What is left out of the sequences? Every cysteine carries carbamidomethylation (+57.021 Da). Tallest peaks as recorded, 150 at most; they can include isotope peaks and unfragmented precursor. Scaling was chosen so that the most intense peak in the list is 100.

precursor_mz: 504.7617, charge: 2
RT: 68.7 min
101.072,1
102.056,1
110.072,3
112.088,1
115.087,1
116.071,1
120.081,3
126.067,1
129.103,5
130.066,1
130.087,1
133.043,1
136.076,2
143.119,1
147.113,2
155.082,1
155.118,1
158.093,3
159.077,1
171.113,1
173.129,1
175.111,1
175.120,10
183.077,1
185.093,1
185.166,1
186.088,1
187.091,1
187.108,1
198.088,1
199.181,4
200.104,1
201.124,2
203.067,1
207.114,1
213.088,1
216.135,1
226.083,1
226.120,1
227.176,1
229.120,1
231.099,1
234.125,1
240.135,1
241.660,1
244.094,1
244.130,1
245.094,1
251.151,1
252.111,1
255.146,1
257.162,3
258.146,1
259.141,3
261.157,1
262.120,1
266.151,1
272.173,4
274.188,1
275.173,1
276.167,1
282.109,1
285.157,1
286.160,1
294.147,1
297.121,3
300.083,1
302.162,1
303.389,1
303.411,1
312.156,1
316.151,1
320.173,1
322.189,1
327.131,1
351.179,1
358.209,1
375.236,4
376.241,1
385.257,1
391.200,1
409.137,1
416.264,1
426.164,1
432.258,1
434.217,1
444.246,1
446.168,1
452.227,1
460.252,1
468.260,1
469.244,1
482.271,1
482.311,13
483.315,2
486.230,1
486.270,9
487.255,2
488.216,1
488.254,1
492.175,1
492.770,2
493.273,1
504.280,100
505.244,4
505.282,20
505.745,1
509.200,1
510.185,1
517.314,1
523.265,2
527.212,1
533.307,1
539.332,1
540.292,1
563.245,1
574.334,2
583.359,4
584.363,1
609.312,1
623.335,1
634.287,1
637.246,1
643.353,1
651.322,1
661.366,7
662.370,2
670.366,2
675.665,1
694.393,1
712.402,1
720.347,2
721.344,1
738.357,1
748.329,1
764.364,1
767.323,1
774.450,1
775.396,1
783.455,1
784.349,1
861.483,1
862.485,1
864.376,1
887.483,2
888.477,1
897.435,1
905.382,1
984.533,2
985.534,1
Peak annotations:
175.120  y1
272.173  y2
385.257  y3
482.311  y4
241.660  y4(2+)
583.359  y5
712.402  y6
183.077  b2
297.121  b3
426.164  b4
527.212  b5
158.093  y1-NH3
255.146  y2-NH3
694.393  y6-H2O
409.137  b4-NH3
509.200  b5-H2O
510.185  b5-NH3
155.082  a2
101.072  immonium Q
102.056  immonium E
112.088  immonium R-NH3
483.315  y4+i
584.363  y5+i
Putative peptide: [Gln->pyro-Glu]-QANETPLPR
Confidence: near certain, 99%
Modified residues: cyclisation to pyroglutamate on the N-terminus
Molecular formula: C43H69N13O15
Calculated mass: 1007.5036 Da
Mass error: +5.2 ppm
Matched intensity: 16%
Backbone bonds with an ion: 7 of 8
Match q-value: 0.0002
Source protein: Isoform B of Pyruvate dehydrogenase E1 component subunit beta, mitochondrial (Pdhb, Q7K5K3-2)
Residues: 246-254
Neutral mass: 1007.509 Da
Further peaks fit a co-eluting peptide: HNVTAQSISGTGALR (3+, m/z 504.60): b2 252.111, b3 351.179, y4 416.264, b4 452.227, y5 517.314, b5 523.265, y6 574.334, b6 651.322, y7 661.366, b7 738.357, y8 774.450, y9 861.483

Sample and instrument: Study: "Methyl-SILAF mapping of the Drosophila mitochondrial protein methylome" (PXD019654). Sample origin: Drosophila melanogaster. The peptides result from digestion with trypsin. Fragmentation type: HCD.